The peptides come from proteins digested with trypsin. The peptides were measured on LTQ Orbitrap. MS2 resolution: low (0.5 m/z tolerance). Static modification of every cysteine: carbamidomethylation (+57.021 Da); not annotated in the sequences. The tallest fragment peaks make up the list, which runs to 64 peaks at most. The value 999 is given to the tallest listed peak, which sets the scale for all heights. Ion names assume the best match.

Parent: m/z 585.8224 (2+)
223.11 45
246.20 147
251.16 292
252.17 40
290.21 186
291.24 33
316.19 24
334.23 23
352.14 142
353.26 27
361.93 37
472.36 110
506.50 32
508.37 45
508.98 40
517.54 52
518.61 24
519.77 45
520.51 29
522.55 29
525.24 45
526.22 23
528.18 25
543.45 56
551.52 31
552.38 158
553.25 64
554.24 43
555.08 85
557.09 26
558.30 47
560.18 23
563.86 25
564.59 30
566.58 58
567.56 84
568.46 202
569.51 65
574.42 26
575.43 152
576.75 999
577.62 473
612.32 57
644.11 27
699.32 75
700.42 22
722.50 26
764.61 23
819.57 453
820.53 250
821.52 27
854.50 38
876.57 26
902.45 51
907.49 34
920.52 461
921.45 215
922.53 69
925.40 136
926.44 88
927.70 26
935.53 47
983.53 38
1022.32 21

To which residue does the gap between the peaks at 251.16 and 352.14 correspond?
The two peaks differ by 100.98; this matches threonine (T), residue mass 101.05.

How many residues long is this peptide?
Residues: 10.

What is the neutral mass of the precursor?
1169.630 Da, i.e. (m/z − 1.00728) × 2.

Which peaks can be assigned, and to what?
246.20 is y2 +AR; 472.36 is y4 +PE; 722.50 is y6 +HL; 819.57 is y7 +P; 920.52 is y8 +T; 251.16 is b2 +HL; 352.14 is b3 +T; 699.32 is b6 +PHL; 925.40 is b8 +PE; 902.45 is y8-H2O; 334.23 is b3-H2O; 907.49 is b8-H2O; 223.11 is a2; 568.46 is b5-H2O or y5-NH3; 576.75 is precursor-H2O++; 353.26 is b3 isotope; 700.42 is b6 isotope; 820.53 is y7 isotope; 921.45 is y8 isotope; 926.44 is b8 isotope

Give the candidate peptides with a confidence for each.
#1 HLTPHLPEAR (confidence 0.99)